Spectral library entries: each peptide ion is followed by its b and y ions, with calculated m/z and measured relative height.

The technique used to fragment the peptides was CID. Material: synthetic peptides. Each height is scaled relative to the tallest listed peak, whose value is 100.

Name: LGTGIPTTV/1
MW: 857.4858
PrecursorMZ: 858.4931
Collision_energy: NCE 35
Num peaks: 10
329.182 1 b4
417.234 100 y4
442.266 7 b5
530.318 1 y5
539.319 2 b6
587.340 2 y6
640.366 6 b7
688.388 4 y7
741.414 11 b8
745.409 1 y8

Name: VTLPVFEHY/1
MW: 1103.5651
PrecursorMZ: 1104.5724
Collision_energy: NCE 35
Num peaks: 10
319.140 5 y2
448.183 5 y3
595.251 24 y4
657.397 2 b6
694.320 3 y5
786.440 6 b7
791.372 100 y6
904.456 23 y7
923.499 50 b8
1005.504 3 y8

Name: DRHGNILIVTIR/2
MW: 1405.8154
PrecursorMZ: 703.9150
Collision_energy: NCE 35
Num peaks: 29
272.135 4 b2
288.203 3 y2
357.747 2 y6^2
389.251 2 y3
403.717 2 b7^2
409.194 1 b3
414.289 1 y7^2
460.259 3 b8^2
471.311 2 y8^2
488.319 3 y4
499.821 1 y9^2
509.793 2 b9^2
560.317 4 b10^2
568.351 14 y10^2
580.259 1 b5
601.403 4 y5
616.859 2 b11^2
646.401 100 y11^2
693.343 3 b6
714.487 3 y6
806.427 3 b7
827.571 3 y7
919.511 3 b8
941.614 3 y8
998.636 6 y9
1018.579 4 b9
1119.627 3 b10
1135.695 14 y10
1232.711 6 b11

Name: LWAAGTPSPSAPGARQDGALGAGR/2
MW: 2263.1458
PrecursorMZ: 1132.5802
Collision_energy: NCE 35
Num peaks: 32
360.199 1 y4
371.208 1 b3
473.283 2 y5
544.320 1 y6
600.314 3 b6
601.342 100 y7
613.323 2 y13^2
697.367 1 b7
716.369 4 y8
740.884 7 y16^2
784.399 2 b8
832.927 13 y18^2
844.427 4 y9
881.452 2 b9
883.451 3 y19^2
911.961 7 y20^2
947.480 5 y21^2
968.484 2 b10
982.998 8 y22^2
1039.521 2 b11
1071.565 1 y11
1076.038 2 y23^2
1225.640 3 y13
1296.677 1 y14
1420.733 5 b15
1548.792 2 b16
1567.794 3 y17
1663.819 81 b17
1664.846 77 y18
1720.840 1 b18
1791.877 1 b19
1904.961 2 b20

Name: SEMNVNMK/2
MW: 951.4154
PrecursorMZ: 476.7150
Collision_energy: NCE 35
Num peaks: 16
147.113 7 y1
217.082 42 b2
246.136 4 y4^2
278.153 9 y2
303.157 4 y5^2
348.122 9 b3
368.678 7 y6^2
392.196 24 y3
433.199 5 y7^2
462.165 10 b4
491.265 11 y4
561.234 12 b5
605.308 31 y5
675.277 5 b6
736.348 100 y6
806.317 12 b7

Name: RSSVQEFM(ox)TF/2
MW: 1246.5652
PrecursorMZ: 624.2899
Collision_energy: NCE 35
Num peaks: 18
244.140 1 b2
267.134 35 y2
331.172 2 b3
414.169 17 y3
417.709 2 b7^2
430.241 22 b4
491.227 23 b8^2
541.750 100 b9^2
558.299 31 b5
561.238 22 y4
687.342 42 b6
690.280 9 y5
818.339 14 y6
834.410 41 b7
917.407 2 y7
981.446 65 b8
1004.439 1 y8
1082.494 12 b9